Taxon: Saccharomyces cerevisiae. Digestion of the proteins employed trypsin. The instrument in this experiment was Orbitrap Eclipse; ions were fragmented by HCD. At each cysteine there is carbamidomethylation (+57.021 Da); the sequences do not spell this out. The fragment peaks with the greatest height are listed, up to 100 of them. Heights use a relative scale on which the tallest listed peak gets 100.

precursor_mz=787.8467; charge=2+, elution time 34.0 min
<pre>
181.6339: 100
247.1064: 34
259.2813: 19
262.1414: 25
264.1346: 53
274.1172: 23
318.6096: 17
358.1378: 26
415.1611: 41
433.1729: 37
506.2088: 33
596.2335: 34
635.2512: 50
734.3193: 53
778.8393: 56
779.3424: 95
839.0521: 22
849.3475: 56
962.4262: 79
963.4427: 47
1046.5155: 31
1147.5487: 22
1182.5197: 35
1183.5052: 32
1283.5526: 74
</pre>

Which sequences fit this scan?
1. QYTGYLDVEDEDK (99%)

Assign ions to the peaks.
262.1414 y2, 264.1346 a2, 274.1172 b2-18, 433.1729 b4-17, 506.2088 y4, 596.2335 b5-17, 635.2512 y5, 734.3193 y6, 778.8393 precursor-18^2+, 779.3424 precursor-17^2+, 849.3475 y7, 962.4262 y8, 1182.5197 y10, 1283.5526 y11

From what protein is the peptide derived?
Carboxypeptidase Y (PRC1, P00729), residues 127 to 139.

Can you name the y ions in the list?
y2, y4, y5, y6, y7, y8, y10 and y11.

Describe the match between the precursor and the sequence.
From the calculated m/z, 787.8465, an error of +0.3 ppm follows.